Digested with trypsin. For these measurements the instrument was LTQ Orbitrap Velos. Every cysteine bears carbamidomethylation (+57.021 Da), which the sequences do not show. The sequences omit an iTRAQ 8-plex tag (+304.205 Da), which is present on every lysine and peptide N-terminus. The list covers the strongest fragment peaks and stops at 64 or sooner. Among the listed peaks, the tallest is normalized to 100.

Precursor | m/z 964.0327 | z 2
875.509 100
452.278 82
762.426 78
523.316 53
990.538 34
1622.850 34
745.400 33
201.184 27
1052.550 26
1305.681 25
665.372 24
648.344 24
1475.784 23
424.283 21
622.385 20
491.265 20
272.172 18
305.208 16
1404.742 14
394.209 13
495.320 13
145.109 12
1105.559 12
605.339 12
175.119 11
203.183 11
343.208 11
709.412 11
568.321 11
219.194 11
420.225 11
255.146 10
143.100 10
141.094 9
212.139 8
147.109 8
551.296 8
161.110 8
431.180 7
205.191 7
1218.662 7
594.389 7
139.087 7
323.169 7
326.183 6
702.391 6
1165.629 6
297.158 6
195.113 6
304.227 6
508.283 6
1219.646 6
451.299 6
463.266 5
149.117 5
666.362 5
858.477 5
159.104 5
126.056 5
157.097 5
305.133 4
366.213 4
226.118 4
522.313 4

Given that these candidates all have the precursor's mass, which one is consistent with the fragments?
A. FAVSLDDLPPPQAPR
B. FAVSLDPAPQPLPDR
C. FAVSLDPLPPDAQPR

Answer: A
Matched b and y ion counts: 19 for A, 11 for B and 12 for C.

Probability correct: 99%
Peaks accounted for: 875.51 (y8); 452.28 (b1); 762.43 (y7); 523.32 (b2); 990.54 (y9); 745.40 (y7-NH3); 1052.55 (b7); 1305.68 (y12); 665.37 (y6); 648.34 (y6-NH3); 1475.78 (y14); 424.28 (a1); 622.39 (b3); 272.17 (y2); 1404.74 (y13); 394.21 (internal PPQA); 495.32 (a2); 1105.56 (y10); 175.12 (y1); 343.21 (y3); 709.41 (b4); 568.32 (y5); 420.23 (internal PPPQ); 255.15 (y2-NH3); 551.30 (y5-NH3); 431.18 (internal SLDD); 1218.66 (y11); 594.39 (a3); 323.17 (internal PPQ); 326.18 (y3-NH3); 1165.63 (b8); 297.16 (internal PQA); 195.11 (internal PP); 858.48 (y8-NH3); 226.12 (internal PQ)